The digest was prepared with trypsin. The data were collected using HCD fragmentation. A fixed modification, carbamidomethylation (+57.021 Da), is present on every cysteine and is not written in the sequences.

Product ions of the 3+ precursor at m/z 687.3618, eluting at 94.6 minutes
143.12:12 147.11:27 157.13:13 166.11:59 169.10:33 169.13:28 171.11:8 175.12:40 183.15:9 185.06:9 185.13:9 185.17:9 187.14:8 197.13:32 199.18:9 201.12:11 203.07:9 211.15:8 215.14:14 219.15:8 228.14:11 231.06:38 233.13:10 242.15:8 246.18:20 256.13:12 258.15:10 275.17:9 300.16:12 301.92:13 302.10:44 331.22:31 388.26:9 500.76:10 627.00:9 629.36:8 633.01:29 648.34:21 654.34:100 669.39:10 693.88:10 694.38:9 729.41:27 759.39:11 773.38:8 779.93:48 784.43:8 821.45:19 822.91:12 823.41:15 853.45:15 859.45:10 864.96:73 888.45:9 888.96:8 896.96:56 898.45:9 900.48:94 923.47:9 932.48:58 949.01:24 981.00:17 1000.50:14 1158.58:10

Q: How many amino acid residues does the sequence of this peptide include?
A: Residue count: 18.

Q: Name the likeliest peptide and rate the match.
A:
#1 VPASM(+15.99)TAEELTLEILDRR [high]

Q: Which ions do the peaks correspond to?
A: y1 175.12 | y2 331.22 | y2^2+ 166.11 | y10^2+ 629.36 | y11^2+ 693.88 | y12^2+ 729.41 | y13^2+ 779.93 | y14^2+ 853.45 | y15^2+ 896.96 | y16^2+ 932.48 | y17^2+ 981.00 | y17^3+ 654.34 | b2 197.13 | y6-NH3 784.43 | y14-CH4SO^2+ 821.45 | y15-CH4SO^2+ 864.96 | y15-NH3^2+ 888.45 | y16-CH4SO^2+ 900.48 | y16-H2O^2+ 923.47 | y17-CH4SO^2+ 949.01 | a2 169.13 | int. PAS 256.13